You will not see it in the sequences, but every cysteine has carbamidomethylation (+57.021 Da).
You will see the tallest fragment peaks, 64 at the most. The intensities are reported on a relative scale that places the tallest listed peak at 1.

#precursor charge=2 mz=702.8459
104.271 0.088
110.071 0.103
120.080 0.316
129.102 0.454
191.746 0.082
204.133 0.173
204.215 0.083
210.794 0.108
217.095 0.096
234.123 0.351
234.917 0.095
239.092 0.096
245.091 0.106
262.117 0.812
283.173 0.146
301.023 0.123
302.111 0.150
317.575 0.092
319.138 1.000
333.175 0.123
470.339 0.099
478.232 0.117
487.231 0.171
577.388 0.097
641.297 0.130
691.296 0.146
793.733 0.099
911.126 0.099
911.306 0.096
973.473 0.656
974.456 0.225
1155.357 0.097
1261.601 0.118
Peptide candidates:
#1 NFGLPGKGWDEGK	almost certain
Mods: none | Molecular formula: C64H93N17O19 | Calculated monoisotopic mass: 1403.6834 Da | Share of listed intensity explained: 69% | Bonds covered: 6 of 12 | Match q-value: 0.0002 | Source protein: Putative Cytochrome c (NITMOv2_0731, A0A0K2G980)
Peak identities: 204.13 -> y2, 333.18 -> y3, 691.30 -> y6, 973.47 -> y9, 262.12 -> b2, 319.14 -> b3, 129.10 -> y1-H2O, 478.23 -> y9-H2O²⁺, 245.09 -> b2-NH3, 302.11 -> b3-NH3, 234.12 -> a2, 283.17 -> internal PGK, 641.30 -> internal PGKGWD, 120.08 -> F immonium

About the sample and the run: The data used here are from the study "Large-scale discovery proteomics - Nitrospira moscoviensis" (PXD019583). This one is from Nitrospira moscoviensis. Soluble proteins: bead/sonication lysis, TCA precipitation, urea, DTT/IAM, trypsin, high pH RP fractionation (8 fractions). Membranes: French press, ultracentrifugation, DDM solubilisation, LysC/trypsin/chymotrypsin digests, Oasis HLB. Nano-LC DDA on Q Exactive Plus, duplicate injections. Experimental condition: run type: fraction series; strain: M-1; genome: NZ_CP011801.1; material: cells; medium: NOB mineral salts medium with nitrite; setting: membrane bioreactor, steady state; extract: soluble protein fraction, high pH reversed-phase fractionated; fraction: high pH fraction 5. Proteolytic enzyme: trypsin.